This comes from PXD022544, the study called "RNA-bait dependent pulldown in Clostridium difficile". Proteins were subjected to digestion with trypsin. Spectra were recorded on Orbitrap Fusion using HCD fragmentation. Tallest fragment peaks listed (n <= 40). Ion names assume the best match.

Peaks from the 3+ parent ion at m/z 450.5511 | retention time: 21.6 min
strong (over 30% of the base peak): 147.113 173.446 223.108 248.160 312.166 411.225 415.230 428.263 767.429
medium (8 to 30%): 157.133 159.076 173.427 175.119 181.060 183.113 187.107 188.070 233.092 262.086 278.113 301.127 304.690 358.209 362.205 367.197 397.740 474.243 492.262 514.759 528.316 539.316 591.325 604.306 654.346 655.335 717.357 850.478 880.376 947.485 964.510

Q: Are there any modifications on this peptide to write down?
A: Affirmative: oxidation on M5.

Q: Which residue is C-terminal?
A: Lysine (K).

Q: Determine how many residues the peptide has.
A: The peptide is 11 residues long.

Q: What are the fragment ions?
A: 147.113 y1 +K | 248.160 y2 +T | 411.225 y3 +Y | 539.316 y4 +K | 654.346 y5 +D | 767.429 y6 +L | 514.759 y8^2 +NM(ox) | 159.076 b2 +AS | 964.510 y8-CH4SO

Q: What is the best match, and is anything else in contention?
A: ASYNM(ox)LDKYTK (prob. 0.99)

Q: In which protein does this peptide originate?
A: ATP-dependent DNA helicase PcrA (pcrA, Q18D66), residues 667 to 677.

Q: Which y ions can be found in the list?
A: y1, y2, y3, y4, y5, y6 and y8.

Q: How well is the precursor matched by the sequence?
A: Calculation gives m/z 450.5517, hence an error of -1.4 ppm.

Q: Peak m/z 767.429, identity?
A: For m/z 767.429, the assignment is y6: the last 6 residues (LDKYTK), charge 1+.